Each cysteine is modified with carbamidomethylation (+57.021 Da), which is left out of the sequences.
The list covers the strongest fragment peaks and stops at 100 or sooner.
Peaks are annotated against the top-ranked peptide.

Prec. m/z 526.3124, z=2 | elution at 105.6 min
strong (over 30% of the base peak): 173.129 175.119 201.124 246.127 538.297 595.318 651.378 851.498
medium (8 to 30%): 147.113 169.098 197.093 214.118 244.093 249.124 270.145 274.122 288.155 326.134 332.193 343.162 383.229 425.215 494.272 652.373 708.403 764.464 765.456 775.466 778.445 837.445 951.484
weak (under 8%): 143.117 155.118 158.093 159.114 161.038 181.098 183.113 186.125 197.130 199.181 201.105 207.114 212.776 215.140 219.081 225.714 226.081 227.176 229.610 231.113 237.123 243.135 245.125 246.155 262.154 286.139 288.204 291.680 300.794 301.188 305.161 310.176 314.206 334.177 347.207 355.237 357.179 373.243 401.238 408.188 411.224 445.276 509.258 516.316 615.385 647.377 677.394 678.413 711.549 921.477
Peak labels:
- 158.093: y1-NH3
- 173.129: a2
- 175.119: y1
- 183.113: b2-H2O
- 199.181: LI-CO internal
- 201.124: b2
- 227.176: LI internal
- 245.125: y2-NH3
- 262.154: y2
- 270.145: b3-H2O
- 288.155: b3
- 314.206: LSL internal
- 373.243: a4
- 383.229: b4-H2O
- 401.238: b4
- 408.188: y3-NH3
- 425.215: y3
- 538.297: y4
- 651.378: y5
- 764.464: y6
- 851.498: y7
Leading candidate: SLSLILYSR
Confidence: 99%
Other candidates: nothing close
Calculated monoisotopic mass: 1050.6073 Da | Explained intensity: 47% | Bonds covered: 7 of 8 | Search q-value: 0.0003 | Protein match: Vitamin D-binding protein (Gc, P04276) | Location: 42-50 | Organism: Rattus norvegicus | Observed mass: 1050.610 Da | Residues the ladder does not order: S1-L2

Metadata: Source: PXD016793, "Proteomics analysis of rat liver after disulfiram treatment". The sample under study is from Rattus norvegicus. Sample conditions: strain: Sprague-Dawley; material: liver; treatment: disulfiram; dose: 100 mg/kg body weight; medium: standard diet; time: 12 weeks. Proteolytic enzyme: trypsin. Instrument: Q Exactive; fragmentation: HCD.